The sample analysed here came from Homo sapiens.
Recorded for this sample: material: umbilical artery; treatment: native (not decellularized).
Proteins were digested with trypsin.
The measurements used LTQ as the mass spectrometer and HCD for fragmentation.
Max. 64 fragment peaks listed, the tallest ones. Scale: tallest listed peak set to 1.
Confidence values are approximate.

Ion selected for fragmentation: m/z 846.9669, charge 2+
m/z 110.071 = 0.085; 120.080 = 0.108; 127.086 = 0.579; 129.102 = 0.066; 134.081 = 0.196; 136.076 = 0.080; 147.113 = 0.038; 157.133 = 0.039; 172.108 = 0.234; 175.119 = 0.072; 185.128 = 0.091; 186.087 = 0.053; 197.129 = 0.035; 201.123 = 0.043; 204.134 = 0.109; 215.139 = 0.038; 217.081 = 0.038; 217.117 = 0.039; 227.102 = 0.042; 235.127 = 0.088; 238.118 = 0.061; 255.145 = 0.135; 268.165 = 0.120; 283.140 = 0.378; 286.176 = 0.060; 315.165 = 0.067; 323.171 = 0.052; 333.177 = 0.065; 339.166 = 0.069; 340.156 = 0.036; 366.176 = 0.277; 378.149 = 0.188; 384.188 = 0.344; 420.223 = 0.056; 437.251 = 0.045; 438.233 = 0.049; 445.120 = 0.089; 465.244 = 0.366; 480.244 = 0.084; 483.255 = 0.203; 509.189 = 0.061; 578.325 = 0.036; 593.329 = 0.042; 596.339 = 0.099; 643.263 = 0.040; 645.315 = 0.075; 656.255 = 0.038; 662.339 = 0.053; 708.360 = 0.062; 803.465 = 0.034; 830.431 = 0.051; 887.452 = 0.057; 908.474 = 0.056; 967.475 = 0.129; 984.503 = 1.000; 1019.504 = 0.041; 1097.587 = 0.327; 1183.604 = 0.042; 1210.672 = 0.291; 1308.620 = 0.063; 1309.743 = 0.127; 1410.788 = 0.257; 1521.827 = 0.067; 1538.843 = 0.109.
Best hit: [Carbamidomethyl]-PQTVILPGPAPWGFR
Match confidence: likely, 75%
Runners-up: none
Observed mass: 1691.919 Da
Labelled peaks:
- y1, 175.119
- y5, 662.339
- y7, 830.431
- y8, 887.452
- y9, 984.503
- y10, 1097.587
- y11, 1210.672
- y12, 1309.743
- y13, 1410.788
- y14, 1538.843
- b2, 283.140
- b3, 384.188
- b4, 483.255
- b5, 596.339
- y5-NH3, 645.315
- y9-NH3, 967.475
- y14-NH3, 1521.827
- b3-H2O, 366.176
- b4-H2O, 465.244
- b5-H2O, 578.325
- a1, 127.086
- a2, 255.145
- internal TV, 201.123
- internal LPG, 268.165
- internal PGPA, 323.171
- internal PGPAP, 420.223
- imm. F, 120.080